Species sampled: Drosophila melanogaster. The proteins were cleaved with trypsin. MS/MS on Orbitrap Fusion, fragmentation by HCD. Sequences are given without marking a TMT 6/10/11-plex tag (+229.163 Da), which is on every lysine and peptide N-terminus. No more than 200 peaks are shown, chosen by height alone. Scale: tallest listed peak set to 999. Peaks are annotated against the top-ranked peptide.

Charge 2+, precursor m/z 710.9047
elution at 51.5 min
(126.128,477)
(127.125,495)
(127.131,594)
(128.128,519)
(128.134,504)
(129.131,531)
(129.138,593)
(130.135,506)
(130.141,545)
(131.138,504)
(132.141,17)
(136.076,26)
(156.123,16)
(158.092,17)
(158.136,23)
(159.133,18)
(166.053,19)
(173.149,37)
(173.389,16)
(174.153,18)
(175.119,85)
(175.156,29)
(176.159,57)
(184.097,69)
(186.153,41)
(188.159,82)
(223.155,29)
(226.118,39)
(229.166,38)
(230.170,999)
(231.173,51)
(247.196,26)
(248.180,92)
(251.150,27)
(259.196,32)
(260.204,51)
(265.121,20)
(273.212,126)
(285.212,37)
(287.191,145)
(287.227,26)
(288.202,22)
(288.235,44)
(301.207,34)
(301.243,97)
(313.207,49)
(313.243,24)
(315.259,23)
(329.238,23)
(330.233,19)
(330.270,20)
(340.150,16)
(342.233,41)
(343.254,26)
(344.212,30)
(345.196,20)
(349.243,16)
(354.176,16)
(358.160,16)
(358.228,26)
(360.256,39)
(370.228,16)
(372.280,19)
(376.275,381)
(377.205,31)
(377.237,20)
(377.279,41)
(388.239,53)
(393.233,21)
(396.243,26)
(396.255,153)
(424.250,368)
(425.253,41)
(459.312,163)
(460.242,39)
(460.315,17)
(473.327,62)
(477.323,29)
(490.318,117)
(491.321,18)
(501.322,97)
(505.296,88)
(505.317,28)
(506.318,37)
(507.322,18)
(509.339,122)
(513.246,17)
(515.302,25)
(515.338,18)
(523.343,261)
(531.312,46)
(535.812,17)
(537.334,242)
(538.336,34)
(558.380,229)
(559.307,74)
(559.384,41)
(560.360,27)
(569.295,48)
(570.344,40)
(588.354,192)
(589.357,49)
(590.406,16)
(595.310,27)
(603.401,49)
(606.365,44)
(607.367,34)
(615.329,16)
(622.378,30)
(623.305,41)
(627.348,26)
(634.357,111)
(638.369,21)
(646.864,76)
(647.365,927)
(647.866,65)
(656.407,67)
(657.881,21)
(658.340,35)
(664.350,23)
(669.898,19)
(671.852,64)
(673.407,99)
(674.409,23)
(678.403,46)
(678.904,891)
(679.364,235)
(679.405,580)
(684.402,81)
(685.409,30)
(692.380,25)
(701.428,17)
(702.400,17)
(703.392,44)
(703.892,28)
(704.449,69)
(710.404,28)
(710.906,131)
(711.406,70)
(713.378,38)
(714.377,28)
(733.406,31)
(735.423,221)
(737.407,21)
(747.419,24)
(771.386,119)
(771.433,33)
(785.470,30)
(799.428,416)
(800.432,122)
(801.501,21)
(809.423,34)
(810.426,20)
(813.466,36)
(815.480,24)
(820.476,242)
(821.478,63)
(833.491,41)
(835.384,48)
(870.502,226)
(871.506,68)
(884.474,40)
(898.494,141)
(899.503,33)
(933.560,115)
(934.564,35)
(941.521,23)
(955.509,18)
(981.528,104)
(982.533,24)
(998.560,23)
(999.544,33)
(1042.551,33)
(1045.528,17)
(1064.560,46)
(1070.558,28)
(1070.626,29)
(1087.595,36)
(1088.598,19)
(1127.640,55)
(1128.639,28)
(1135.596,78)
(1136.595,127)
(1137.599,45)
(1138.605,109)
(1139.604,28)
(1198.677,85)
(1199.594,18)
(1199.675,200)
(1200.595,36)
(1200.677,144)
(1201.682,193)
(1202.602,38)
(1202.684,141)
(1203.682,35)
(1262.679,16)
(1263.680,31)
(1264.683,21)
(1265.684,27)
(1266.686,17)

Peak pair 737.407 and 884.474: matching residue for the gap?
Taking the difference yields 147.067, in agreement with phenylalanine (F), residue mass 147.068.

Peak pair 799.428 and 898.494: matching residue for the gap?
gap=99.066; residue=valine (V); residue mass=99.068

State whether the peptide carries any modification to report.
Yes (oxidation on M7).

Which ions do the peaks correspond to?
[(376.275, "y1+"), (622.378, "y3+"), (737.407, "y4+"), (884.474, "y5+"), (287.191, "b1+"), (424.250, "b2+"), (537.334, "b3+"), (684.402, "b4+"), (799.428, "b5+"), (898.494, "b6+"), (1045.528, "b7+"), (459.312, "y2-CH4SO+"), (505.296, "y2-H2O+"), (558.380, "y3-CH4SO+"), (673.407, "y4-CH4SO+"), (820.476, "y5-CH4SO+"), (933.560, "y6-CH4SO+"), (981.528, "b7-CH4SO+"), (259.196, "a1+"), (396.255, "a2+"), (509.339, "a3+"), (656.407, "a4+"), (771.433, "a5+"), (870.502, "a6+"), (678.904, "parent-CH4SO++"), (710.906, "parent++"), (230.170, "intact tag"), (126.128, "reporter"), (127.125, "reporter"), (127.131, "reporter"), (128.128, "reporter"), (128.134, "reporter"), (129.131, "reporter"), (129.138, "reporter"), (130.135, "reporter"), (130.141, "reporter"), (131.138, "reporter"), (132.141, "reporter M+1"), (231.173, "intact tag M+1"), (377.279, "y1+ M+1"), (425.253, "b2+ M+1"), (460.315, "y2-CH4SO+ M+1"), (538.336, "b3+ M+1"), (559.384, "y3-CH4SO+ M+1"), (674.409, "y4-CH4SO+ M+1"), (679.405, "parent-CH4SO++ M+1"), (685.409, "b4+ M+1"), (711.406, "parent++ M+1"), (800.432, "b5+ M+1"), (821.478, "y5-CH4SO+ M+1"), (871.506, "a6+ M+1"), (899.503, "b6+ M+1"), (934.564, "y6-CH4SO+ M+1"), (982.533, "b7-CH4SO+ M+1")]

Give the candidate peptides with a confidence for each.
{"GHIFDVM[+15.9949]K": "99%"}

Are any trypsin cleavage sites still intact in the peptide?
No, none.

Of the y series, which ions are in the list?
y1, y3, y4 and y5.

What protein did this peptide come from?
Malic enzyme (Men-b, E1JIZ4), residues 169 to 176.